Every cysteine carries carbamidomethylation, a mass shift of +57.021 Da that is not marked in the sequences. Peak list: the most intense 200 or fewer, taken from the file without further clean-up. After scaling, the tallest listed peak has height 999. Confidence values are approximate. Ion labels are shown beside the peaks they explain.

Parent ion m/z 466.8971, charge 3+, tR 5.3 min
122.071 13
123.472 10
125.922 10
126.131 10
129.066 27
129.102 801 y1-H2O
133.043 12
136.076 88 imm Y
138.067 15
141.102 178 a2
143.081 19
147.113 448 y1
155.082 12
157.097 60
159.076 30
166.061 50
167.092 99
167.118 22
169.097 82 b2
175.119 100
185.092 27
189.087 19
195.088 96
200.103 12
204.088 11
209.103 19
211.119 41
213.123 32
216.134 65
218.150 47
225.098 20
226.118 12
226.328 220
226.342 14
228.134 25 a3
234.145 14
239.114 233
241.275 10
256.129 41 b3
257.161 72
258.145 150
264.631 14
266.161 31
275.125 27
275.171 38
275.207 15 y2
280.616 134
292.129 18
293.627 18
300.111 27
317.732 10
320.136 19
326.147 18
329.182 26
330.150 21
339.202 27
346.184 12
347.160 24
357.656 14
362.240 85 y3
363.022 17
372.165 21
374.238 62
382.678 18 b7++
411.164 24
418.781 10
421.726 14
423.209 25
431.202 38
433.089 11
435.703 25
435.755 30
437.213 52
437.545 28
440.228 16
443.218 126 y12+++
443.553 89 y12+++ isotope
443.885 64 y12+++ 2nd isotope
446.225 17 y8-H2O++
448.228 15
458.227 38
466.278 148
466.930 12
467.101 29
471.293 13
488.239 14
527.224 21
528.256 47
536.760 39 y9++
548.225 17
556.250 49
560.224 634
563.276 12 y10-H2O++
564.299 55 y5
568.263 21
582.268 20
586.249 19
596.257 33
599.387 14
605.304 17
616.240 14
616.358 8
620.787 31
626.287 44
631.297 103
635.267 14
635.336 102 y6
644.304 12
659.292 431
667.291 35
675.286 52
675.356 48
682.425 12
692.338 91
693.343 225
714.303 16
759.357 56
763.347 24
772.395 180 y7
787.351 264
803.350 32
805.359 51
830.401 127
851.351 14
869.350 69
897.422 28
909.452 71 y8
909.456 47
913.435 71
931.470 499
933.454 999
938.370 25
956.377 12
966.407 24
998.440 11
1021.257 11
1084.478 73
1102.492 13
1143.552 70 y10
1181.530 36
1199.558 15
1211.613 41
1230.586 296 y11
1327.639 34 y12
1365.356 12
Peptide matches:
#1 APSAYHHASDSKK, probability 99%
Mods: none
Theoretical neutral mass: 1397.6688 Da
Error: +0.5 ppm
Bond coverage: 11 of 12
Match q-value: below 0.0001
Protein: Protein bassoon (Bsn, O88778)
Protein positions: 3706-3718
Protein's organism: Rattus norvegicus

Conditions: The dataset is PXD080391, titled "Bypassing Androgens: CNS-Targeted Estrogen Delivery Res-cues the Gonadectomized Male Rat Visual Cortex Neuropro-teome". The biological material was derived from Rattus norvegicus. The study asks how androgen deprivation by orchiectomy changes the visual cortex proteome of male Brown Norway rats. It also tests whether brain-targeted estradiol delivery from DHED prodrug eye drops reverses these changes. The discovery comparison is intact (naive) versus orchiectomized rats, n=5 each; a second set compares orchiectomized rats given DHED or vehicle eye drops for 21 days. Proteins were cut into peptides with trypsin. Analysis was carried out on Orbitrap Exploris 480.